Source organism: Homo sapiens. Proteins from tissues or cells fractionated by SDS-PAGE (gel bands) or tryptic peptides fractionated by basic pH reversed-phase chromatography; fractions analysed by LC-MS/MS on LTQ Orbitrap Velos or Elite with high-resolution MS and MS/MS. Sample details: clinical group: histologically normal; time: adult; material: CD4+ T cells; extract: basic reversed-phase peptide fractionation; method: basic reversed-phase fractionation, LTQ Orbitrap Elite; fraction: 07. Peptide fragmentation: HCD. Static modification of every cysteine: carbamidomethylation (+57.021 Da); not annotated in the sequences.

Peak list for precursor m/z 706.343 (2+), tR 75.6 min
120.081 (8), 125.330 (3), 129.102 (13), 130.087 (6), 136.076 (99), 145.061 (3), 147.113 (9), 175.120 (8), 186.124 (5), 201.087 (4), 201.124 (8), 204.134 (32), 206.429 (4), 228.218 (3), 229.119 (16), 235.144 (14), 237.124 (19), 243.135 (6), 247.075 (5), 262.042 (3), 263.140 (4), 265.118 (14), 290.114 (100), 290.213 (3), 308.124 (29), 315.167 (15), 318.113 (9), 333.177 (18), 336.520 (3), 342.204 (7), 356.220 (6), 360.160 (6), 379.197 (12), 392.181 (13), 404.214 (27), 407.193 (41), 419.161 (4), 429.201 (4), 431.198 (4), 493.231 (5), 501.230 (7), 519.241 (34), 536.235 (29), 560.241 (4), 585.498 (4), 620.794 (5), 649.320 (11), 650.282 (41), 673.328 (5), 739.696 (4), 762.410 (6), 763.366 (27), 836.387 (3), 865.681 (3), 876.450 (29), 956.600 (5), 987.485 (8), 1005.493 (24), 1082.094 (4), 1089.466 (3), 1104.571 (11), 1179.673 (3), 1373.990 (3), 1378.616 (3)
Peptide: [+43.0058]-TYVELLMDAEGK
ID confidence: very high
Elemental formula: C61H98N14O22S
Matched intensity: 85%
Cleavages seen: 11 of 11
From protein: Heterogeneous nuclear ribonucleoprotein M (HNRNPM, P52272)
Location: 99-110
Observed mass: 1410.671 Da
Annotation: 147.113 (y1); 204.134 (y2); 333.177 (y3); 404.214 (y4); 519.241 (y5); 650.282 (y6); 763.366 (y7); 876.450 (y8); 1005.493 (y9); 1104.571 (y10); 145.061 (b1); 308.124 (b2); 407.193 (b3); 536.235 (b4); 649.320 (b5); 762.410 (b6); 129.102 (y1-H2O); 130.087 (y1-NH3); 186.124 (y2-H2O); 315.167 (y3-H2O); 501.230 (y5-H2O); 987.485 (y9-H2O); 290.114 (b2-H2O); 379.197 (a3); 201.087 (int. AE); 201.124 (int. VE-CO); 229.119 (int. VE); 235.144 (int. YV-CO); 243.135 (int. EL); 247.075 (int. MD); 263.140 (int. YV); 318.113 (int. MDA); 342.204 (int. VEL); 356.220 (int. ELL); 360.160 (int. LMD); 392.181 (int. YVE); 431.198 (int. LMDA); 136.076 (imm Y)